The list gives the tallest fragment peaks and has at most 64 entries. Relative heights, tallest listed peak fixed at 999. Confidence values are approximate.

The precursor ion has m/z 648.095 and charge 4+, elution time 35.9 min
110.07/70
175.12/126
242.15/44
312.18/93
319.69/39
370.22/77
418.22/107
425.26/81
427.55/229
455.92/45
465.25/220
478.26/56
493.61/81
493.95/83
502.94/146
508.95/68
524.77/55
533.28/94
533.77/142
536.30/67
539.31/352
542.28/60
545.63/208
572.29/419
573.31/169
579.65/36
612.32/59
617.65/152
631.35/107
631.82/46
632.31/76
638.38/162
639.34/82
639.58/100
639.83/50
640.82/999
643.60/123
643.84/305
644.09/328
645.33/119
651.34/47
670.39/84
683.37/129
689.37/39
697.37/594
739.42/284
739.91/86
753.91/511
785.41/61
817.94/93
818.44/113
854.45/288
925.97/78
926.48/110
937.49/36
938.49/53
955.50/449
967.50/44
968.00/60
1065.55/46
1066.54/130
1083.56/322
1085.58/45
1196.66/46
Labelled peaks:
y1: 175.12
y2: 312.18
y3: 425.26
y4: 539.31
y5: 638.38
y5²⁺: 319.69
y6: 739.42
y6²⁺: 370.22
y7: 854.45
y8: 955.50
y8²⁺: 478.26
y9: 1083.56
y9²⁺: 542.28
b6: 670.39
b7: 785.41
b10²⁺: 572.29
b11²⁺: 640.82
b11³⁺: 427.55
b12²⁺: 697.37
b12³⁺: 465.25
b13²⁺: 753.91
b13³⁺: 502.94
b14²⁺: 817.94
b14³⁺: 545.63
b16²⁺: 925.97
b16³⁺: 617.65
b17³⁺: 651.34
y8-H2O: 937.49
y9-H2O: 1065.55
y9-NH3: 1066.54
y9-H2O²⁺: 533.28
y9-NH3²⁺: 533.77
b11-H2O²⁺: 631.82
b11-NH3²⁺: 632.31
b17-H2O²⁺: 967.50
parent-H2O⁴⁺: 643.60
parent-NH3⁴⁺: 643.84
int(IQ): 242.15
immonium H: 110.07
parent-NH3⁴⁺ iso1: 644.09
b14²⁺ iso1: 818.44
b16²⁺ iso1: 926.48
b17-H2O²⁺ iso1: 968.00
Best match: RVLATEDRSDHLIQTDTVNLHR
Estimated probability: 0.99
Also possible: none
Matched intensity: 83%
Bond coverage: 14 of 21
From protein: Ras-related protein Rab-9A (RAB9A, P51151)
Protein positions: 171-192
Protein's organism: Homo sapiens
Order not shown by the fragments: R1-E6, R8-D10

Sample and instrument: The analysed material came from Homo sapiens. The protease here was trypsin. Fragmentation method: HCD.